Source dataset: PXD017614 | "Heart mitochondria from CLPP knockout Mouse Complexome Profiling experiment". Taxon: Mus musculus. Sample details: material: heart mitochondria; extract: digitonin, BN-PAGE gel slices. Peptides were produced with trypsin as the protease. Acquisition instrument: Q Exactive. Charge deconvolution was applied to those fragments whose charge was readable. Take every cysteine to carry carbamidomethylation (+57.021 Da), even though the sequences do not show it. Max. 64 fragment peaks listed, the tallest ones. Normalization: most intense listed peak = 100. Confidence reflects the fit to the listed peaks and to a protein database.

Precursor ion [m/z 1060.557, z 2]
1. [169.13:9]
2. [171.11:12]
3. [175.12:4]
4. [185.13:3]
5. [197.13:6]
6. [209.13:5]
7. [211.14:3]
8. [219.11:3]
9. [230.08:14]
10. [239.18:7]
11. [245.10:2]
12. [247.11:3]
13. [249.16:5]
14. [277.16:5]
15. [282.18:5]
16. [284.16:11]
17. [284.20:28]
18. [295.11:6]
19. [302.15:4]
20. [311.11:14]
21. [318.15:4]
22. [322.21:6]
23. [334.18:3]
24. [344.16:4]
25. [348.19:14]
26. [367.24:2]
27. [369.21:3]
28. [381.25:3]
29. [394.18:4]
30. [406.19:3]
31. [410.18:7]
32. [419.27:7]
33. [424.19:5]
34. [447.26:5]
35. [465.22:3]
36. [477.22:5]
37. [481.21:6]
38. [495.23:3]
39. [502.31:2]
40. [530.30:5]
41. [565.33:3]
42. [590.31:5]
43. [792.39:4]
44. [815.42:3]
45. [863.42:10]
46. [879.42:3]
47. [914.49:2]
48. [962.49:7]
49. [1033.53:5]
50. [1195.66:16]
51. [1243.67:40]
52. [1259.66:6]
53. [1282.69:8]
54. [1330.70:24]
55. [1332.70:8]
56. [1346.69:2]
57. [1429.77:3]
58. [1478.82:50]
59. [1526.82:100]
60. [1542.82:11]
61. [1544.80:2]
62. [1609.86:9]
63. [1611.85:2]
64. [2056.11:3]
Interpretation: VAIYM[Oxidation]PVSPLAVAAMLACAR 99%
Modified residues: oxidation on M5 | Calculated monoisotopic mass: 2119.0992 Da | Bonds covered: 15 of 19 | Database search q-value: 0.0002 | Organism: Mus musculus | Neutral mass: 2119.099 Da | Stretches of unproven order: V1-A2, P9-L10, A14-M15, C18-A19
Interpreted peaks: 1526.82 is y15 | 1243.67 is y12 | 284.20 is b3 | 1330.70 is y13 | 311.11 is int. YM[Oxidation] | 348.19 is int. AIY | 171.11 is b2 | 284.16 is int. PVS | 863.42 is y8 | 1609.86 is y16-CH4SO | 169.13 is int. PV-CO | 962.49 is y9 | 419.27 is a4 | 197.13 is int. PV | 249.16 is int. IY-CO | 590.31 is y5 | 447.26 is b4 | 1033.53 is y10 | 277.16 is int. IY | 424.19 is int. IYM[Oxidation] | 282.18 is int. PLA | 477.22 is y4 | 530.30 is b5-CH4SO | 175.12 is y1 | 344.16 is int. M[Oxidation]PV | 792.39 is y7 | 495.23 is int. AIYM[Oxidation] | 406.19 is y3 | 1429.77 is y14 | 185.13 is int. AI | 565.33 is int. PVSPLA | 211.14 is int. PL | 381.25 is int. PLAV | 369.21 is int. SPLA | 245.10 is int. M[Oxidation]P